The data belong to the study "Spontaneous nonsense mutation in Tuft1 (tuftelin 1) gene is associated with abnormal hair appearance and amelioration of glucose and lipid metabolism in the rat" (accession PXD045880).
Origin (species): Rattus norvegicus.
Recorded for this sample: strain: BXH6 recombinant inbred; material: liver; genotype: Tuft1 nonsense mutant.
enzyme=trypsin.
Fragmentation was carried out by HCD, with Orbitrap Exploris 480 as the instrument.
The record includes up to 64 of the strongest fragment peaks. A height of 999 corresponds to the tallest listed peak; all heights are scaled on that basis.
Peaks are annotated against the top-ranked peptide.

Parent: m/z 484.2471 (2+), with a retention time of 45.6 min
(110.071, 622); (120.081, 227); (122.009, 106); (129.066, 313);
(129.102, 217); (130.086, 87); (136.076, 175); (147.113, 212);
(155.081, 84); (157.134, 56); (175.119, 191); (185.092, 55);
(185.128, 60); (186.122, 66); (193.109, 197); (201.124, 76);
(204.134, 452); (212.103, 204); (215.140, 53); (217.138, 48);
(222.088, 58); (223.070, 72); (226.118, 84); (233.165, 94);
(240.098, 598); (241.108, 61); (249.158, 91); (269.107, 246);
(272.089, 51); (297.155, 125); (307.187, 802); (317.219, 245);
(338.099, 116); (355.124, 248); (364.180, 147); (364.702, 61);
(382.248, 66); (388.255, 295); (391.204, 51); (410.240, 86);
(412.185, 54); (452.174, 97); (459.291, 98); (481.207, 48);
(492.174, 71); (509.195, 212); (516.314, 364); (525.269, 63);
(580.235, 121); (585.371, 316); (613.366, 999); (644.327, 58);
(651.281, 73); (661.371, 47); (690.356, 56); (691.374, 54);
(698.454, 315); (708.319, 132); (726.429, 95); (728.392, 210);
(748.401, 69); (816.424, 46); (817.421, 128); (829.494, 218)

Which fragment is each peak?
147.11 -> y1 +K | 204.13 -> y2 +G | 317.22 -> y3 +L | 388.26 -> y4 +A | 459.29 -> y5 +A | 516.31 -> y6 +G | 613.37 -> y7 +P | 307.19 -> y7++ | 728.39 -> y8 +D | 364.70 -> y8++ | 240.10 -> b2 +[Gln->pyro-Glu]-QQ | 355.12 -> b3 +D | 452.17 -> b4 +P | 509.20 -> b5 +G | 580.24 -> b6 +A | 129.10 -> y1-H2O | 130.09 -> y1-NH3 | 186.12 -> y2-H2O | 222.09 -> b2-H2O | 223.07 -> b2-NH3 | 338.10 -> b3-NH3 | 492.17 -> b5-NH3 | 212.10 -> a2 | 481.21 -> a5 | 129.07 -> int GA | 155.08 -> int PG | 157.13 -> int AL-CO | 185.13 -> int AL | 226.12 -> int PGA | 297.16 -> int PGAA | 410.24 -> int PGAAL

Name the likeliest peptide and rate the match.
[Gln->pyro-Glu]-QQDPGAALGK 0.99

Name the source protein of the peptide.
Acyl-CoA synthetase short-chain family member 3, mitochondrial (Acss3, A0A0G2K047), residues 398 to 407.

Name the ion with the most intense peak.
Ion y7 is the peak at m/z 613.366: the last 7 residues (PGAALGK), charge 1+.

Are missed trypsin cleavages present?
Zero.

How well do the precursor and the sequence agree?
Calculated m/z: 484.2458; error: +2.7 ppm.